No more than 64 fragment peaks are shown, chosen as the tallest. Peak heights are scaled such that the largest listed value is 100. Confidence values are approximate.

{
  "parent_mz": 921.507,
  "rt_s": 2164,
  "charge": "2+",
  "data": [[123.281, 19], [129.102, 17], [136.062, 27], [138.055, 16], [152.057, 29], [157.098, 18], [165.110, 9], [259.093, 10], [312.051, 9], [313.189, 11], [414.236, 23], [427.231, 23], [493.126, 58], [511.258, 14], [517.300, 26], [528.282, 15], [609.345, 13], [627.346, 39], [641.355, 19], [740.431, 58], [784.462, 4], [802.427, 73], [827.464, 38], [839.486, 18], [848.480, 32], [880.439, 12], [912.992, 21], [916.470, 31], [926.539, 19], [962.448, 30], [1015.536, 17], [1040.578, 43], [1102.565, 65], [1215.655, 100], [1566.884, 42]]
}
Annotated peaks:
ion	m/z
y4	517.30
y7	802.43
y8	916.47
y9	1015.54
y10	1102.57
y11	1215.66
b3	313.19
b4	427.23
b5	528.28
b6	627.35
b7	740.43
b8	827.46
b8^2+	414.24
b9	926.54
b10	1040.58
b15	1566.88
y2-NH3	259.09
b5-NH3	511.26
b6-H2O	609.35
a2	157.10
precursor-NH3^2+	912.99
Leading candidate: SPKNTVISVNPSTKLQE
Confidence: 99%
Runners-up: none close
Modifications: none
Elemental formula: C79H136N22O28
Calculated mass: 1840.9894 Da
Backbone bonds with an ion: 10 of 16
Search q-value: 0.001
Measured neutral mass: 1840.999 Da
Residues whose order the peaks leave open: S1-K3, P11-T13, K14-L15, Q16-E17

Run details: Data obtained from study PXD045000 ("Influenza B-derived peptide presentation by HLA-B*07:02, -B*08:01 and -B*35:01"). The sample was obtained from Homo sapiens. The study identifies influenza B virus peptides presented by HLA-B*07:02, -B*08:01 and -B*35:01, using C1R B-lymphoblastoid cells transfected with each allele, infected with influenza B or left uninfected, and profiling HLA class I immunopeptidomes. This deposit holds the uninfected C1R.B*07:02 and C1R.B*35:01 samples, each split into 9 peptide fraction pools. Recorded for this sample: strain: C1R.B*35:01; material: B-lymphoblastoid cells; genotype: transfected with HLA-B*35:01; treatment: uninfected; extract: HLA class I peptides immunopurified with W6/32 antibody; fraction: pool 4. The experiment did not involve protease digestion of the sample. Note that the instrument was Q Exactive.